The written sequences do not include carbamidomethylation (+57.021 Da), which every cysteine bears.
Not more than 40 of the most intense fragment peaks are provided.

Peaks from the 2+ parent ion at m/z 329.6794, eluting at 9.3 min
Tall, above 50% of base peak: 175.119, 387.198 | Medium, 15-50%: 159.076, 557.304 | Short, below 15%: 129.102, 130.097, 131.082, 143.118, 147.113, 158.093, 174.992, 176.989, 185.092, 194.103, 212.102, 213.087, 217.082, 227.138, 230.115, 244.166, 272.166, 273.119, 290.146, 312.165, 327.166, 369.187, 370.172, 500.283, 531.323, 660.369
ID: SAAPGQK (weak)
Neutral mass: 657.344 Da
Marked peaks:
y1: 147.113
y5: 500.283
b2: 159.076
b3: 230.115
b4: 327.166
y1-H2O: 129.102
b3-H2O: 212.102
a2: 131.082

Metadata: The material is from Homo sapiens. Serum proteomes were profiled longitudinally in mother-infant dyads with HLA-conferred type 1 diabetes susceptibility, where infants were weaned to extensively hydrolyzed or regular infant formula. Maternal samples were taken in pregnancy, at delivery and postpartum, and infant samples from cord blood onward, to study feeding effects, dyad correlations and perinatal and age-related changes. Sample conditions: material: cord blood serum; clinical group: HLA-conferred type 1 diabetes risk; time: birth. Digested with trypsin. The measurements used Q Exactive HF as the mass spectrometer and HCD for fragmentation.